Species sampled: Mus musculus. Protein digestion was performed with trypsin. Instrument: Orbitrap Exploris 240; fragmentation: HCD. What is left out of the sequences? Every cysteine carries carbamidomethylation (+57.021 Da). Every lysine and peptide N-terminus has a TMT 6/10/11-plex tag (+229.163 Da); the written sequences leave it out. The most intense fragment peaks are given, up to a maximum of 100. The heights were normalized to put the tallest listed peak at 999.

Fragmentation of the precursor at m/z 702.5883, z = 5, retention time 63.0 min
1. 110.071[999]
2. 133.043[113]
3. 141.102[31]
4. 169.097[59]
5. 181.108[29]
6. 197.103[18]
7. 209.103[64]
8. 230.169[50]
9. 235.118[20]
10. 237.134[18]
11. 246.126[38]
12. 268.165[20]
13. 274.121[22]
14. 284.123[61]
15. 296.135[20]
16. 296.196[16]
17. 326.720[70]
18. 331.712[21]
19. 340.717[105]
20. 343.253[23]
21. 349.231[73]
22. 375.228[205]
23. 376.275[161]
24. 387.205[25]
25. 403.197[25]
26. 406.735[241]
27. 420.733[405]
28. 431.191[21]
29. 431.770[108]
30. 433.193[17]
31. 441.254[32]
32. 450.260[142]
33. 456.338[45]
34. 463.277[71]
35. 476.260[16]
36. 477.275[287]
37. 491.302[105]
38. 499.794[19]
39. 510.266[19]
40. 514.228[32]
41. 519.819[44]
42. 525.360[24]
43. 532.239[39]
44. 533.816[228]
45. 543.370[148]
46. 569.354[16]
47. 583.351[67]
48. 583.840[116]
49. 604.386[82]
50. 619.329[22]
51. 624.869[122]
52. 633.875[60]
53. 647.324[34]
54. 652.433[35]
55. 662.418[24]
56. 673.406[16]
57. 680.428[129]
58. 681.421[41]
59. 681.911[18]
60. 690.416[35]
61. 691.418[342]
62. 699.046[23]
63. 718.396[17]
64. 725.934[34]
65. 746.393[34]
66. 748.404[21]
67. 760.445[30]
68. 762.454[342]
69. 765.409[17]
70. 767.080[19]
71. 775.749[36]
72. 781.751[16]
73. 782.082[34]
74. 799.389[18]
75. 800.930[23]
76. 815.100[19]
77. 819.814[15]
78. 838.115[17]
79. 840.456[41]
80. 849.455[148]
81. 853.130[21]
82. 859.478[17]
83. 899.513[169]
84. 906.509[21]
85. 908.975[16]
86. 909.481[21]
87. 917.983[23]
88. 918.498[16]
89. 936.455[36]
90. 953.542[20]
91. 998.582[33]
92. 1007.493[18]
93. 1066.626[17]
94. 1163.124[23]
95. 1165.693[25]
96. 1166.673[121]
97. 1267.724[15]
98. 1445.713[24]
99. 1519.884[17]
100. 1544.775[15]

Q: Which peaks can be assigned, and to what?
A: {"y1 +K": 376.275, "y2 +D": 491.302, "y3 +L": 604.386, "y4 +S": 691.418, "y5 +A": 762.454, "y6 +H": 899.513, "y6^2": 450.260, "y7 +V": 998.582, "y7^2": 499.794, "y9 +PA": 1166.673, "y9^2": 583.840, "y10 +T": 1267.724, "y12^2 +DF": 765.409, "y13^2 +A": 800.930, "y14^2 +P": 849.455, "y15^2 +H": 917.983, "y20^3": 782.082, "y21^3 +V": 815.100, "b1 +L": 343.253, "b2 +L": 456.338, "b3 +S": 543.370, "b4 +H": 680.428, "b4^2": 340.717, "b5 +C": 840.456, "b5^2": 420.733, "b6 +L": 953.542, "b6^2": 477.275, "b7 +L": 1066.626, "b7^2": 533.816, "b8 +V": 1165.693, "b8^2": 583.351, "b9^2 +T": 633.875, "b10^2 +L": 690.416, "b11^2 +A": 725.934, "b14^2 +SHH": 906.509, "b17^3 +PAD": 699.046, "b19^3 +FT": 781.751, "y4-H2O": 673.406, "y6-H2O^2": 441.254, "y15-H2O^2": 908.975, "b3-H2O": 525.360, "b4-H2O": 662.418, "b4-H2O^2": 331.712, "b9-H2O^2": 624.869, "b12-H2O": 1519.884, "b12-H2O^2": 760.445, "b19-H2O^2": 1163.124, "a4": 652.433, "PA-CO internal": 141.102, "PA internal": 169.097, "HA-CO internal": 181.108, "HA internal": 209.103, "HP internal": 235.118, "VH internal": 237.134, "CL-CO internal": 246.126, "PAV internal": 268.165, "CL internal": 274.121, "PAD internal": 284.123, "ASH internal": 296.135, "CLL internal": 387.205, "PADF internal": 431.191, "ASHH internal": 433.193, "PAVHA internal": 476.260, "PADFT internal": 532.239, "imm. H": 110.071, "imm. C(cam)": 133.043, "tag ion": 230.169, "y15-H2O^2 13C": 909.481}

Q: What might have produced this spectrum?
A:
  LLSHCLLVTLASHHPADFTPAVHASLDK, 0.99

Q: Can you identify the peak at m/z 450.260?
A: m/z 450.260: y6^2, the last 6 residues (HASLDK), charge 2+.

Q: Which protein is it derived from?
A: Hemoglobin subunit alpha (Hba, P01942), residues 101 to 128 (shared; other genes: 5).

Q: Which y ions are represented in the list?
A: y1, y2, y3, y4, y5, y6, y7, y9, y10, y12, y13, y14, y15, y20 and y21.

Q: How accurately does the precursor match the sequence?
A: The calculated m/z is 702.5886, so the error is -0.4 ppm.